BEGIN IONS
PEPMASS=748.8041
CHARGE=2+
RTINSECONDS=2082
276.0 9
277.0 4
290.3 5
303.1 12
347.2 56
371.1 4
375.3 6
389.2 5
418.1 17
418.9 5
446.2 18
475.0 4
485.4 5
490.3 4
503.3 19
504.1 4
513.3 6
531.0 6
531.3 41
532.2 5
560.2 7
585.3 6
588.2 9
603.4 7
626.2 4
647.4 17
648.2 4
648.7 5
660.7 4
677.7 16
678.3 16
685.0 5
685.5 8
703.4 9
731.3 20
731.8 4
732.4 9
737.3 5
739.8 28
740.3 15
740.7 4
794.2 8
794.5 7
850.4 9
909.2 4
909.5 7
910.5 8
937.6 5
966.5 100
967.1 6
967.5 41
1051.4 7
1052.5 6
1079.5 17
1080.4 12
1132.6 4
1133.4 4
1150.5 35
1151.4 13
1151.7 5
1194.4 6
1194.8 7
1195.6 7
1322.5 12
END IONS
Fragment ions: 290.3 (y2 +DR), 347.2 (y3 +G), 446.2 (y4 +V), 647.4 (y6 +SN), 794.5 (y7 +M(+15.99)), 966.5 (y9 +GD), 1079.5 (y10 +I), 677.7 (y12 2+ +C(+57.02)D), 303.1 (b3 +AAC(+57.02)), 418.1 (b4 +D), 531.3 (b5 +I), 588.2 (b6 +G), 703.4 (b7 +D), 850.4 (b8 +M(+15.99)), 1051.4 (b10 +SN), 1150.5 (b11 +V), 1322.5 (b13 +GD), 513.3 (b5-H2O), 503.3 (a5), 739.8 (prec-H2O 2+), 532.2 (b5 isotope), 1052.5 (b10 isotope), 1080.4 (y10 isotope), 1151.4 (b11 isotope)
Candidates, best first:
- AAC(+57.02)DIGDM(+15.99)SNVGDR: very high
Mods: carbamidomethylation on C3 and oxidation on M8 | Formula: C56H93N19O25S2 | Calculated mass: 1495.6031 Da | Share of listed intensity explained: 62% | Bonds covered: 11 of 13 | Protein match: Dynactin subunit 6 (AB1Y20_013688, A0AB34IHC6) | Location: 106-119 | Measured neutral mass: 1495.594 Da

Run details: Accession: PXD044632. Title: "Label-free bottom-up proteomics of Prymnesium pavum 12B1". Organism: Prymnesium parvum. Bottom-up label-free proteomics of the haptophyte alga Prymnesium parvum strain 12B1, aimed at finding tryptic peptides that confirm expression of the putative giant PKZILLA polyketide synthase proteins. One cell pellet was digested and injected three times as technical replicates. Conditions of this sample: strain: 12B1; material: lyophilized cell pellet; extract: tryptic peptides (urea/SDS lysate). The protein sample was treated with trypsin for digestion. Instrument used: Orbitrap Fusion. Fragmentation used: CID. Fragment masses are of low resolution, good to about 0.5 m/z.